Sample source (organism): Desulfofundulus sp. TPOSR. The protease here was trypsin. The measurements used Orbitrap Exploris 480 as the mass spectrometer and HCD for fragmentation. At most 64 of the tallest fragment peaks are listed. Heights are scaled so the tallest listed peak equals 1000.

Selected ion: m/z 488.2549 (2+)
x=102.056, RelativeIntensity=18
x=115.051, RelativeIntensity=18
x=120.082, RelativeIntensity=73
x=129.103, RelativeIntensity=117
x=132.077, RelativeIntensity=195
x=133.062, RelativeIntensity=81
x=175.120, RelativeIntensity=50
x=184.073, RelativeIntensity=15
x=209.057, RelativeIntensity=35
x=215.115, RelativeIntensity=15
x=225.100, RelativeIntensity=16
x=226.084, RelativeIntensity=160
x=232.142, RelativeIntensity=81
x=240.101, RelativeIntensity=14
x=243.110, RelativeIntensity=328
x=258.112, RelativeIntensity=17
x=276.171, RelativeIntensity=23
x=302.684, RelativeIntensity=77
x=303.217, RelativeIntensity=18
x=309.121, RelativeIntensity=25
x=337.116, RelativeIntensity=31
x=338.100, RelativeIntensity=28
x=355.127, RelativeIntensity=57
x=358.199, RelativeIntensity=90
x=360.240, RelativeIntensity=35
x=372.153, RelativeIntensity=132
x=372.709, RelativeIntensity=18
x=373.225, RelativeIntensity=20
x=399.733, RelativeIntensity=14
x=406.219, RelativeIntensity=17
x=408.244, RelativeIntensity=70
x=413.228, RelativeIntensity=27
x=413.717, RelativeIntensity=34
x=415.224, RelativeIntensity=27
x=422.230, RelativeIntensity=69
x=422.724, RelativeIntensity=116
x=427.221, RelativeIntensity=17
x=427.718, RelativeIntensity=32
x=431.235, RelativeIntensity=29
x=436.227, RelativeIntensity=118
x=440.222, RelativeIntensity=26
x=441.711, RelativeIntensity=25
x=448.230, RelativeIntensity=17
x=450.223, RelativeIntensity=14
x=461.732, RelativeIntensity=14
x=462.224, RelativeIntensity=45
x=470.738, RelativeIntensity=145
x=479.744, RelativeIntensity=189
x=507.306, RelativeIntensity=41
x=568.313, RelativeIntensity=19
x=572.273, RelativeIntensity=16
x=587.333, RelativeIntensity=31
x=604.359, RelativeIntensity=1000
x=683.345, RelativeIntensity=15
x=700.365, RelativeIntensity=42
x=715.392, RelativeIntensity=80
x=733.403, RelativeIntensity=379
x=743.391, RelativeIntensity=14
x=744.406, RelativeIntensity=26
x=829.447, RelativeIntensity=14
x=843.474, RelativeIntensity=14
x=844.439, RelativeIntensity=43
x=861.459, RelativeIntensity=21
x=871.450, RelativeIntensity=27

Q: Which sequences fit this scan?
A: NQEPFKGR
Estimated confidence: almost certain
Next best: none close

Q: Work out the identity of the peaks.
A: imm. E 102.056, imm. F 120.082, y1 175.120, a2 215.115, b2-H2O 225.100, b2-NH3 226.084, y2 232.142, internal QE-H2O 240.101, b2 243.110, internal QE 258.112, internal FK 276.171, y5++ 302.684, b3-NH3 355.127, y6-H2O++ 358.199, y3 360.240, b3 372.153, internal PFK 373.225, y7-H2O++ 422.230, y7-NH3++ 422.724, y7++ 431.235, prec-NH3++ 479.744, y4 507.306, y5-NH3 587.333, y5 604.359, y6-H2O 715.392, y6 733.403, y7-NH3 844.439, y7 861.459

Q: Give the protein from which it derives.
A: Alpha-glucan family phosphorylase (glgP, A0A6N7IS34, Desulfofundulus thermobenzoicus), residues 557 to 564; number of other genes with the same peptide: 1.

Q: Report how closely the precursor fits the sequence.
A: The m/z calculates to 488.2540, so the error is +1.9 ppm.

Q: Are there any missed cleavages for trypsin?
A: n = 1; after K6.